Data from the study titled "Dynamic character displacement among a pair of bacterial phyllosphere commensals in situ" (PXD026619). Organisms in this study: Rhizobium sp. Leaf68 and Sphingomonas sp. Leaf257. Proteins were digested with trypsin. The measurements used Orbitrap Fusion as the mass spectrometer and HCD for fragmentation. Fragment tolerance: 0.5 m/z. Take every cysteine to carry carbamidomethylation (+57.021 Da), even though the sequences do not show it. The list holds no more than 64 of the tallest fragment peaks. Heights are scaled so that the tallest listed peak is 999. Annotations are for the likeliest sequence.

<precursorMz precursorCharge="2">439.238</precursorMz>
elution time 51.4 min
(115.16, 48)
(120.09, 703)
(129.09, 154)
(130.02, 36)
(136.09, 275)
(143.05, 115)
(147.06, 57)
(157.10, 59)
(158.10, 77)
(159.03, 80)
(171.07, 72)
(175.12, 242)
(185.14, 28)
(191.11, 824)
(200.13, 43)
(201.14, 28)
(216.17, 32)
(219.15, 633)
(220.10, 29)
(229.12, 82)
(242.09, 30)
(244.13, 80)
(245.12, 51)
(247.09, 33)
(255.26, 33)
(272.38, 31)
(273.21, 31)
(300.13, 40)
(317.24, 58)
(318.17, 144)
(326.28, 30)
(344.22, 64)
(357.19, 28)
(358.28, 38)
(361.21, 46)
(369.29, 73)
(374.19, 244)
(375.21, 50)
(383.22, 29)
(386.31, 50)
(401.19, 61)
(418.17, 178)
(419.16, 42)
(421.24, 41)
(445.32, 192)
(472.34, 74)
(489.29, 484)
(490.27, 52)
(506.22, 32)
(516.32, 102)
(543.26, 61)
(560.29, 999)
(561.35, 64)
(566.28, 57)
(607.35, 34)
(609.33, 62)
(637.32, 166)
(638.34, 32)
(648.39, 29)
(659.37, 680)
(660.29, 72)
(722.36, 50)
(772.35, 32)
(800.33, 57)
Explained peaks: y1 +R = 175.12 | y2 +W = 361.21 | y3 +G = 418.17 | y4 +A = 489.29 | y5 +A = 560.29 | y6 +V = 659.37 | b2 +AF = 219.15 | b3 +V = 318.17 | y1-H2O = 157.10 | y1-NH3 = 158.10 | y2-NH3 = 344.22 | y3-NH3 = 401.19 | y5-NH3 = 543.26 | b3-H2O = 300.13 | a2 = 191.11 | immonium F = 120.09 | immonium W = 159.03 | y3 M+1 = 419.16 | y4 M+1 = 490.27 | y5 M+1 = 561.35 | y6 M+1 = 660.29
Interpretation: AFVAAGWR
Probability: 0.99
Elemental formula: C42H60N12O9
Theoretical neutral mass: 876.4606 Da
Matched intensity: 66%
Bonds covered: 6 of 7
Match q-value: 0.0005
Order not fixed by the main ion series: A1-F2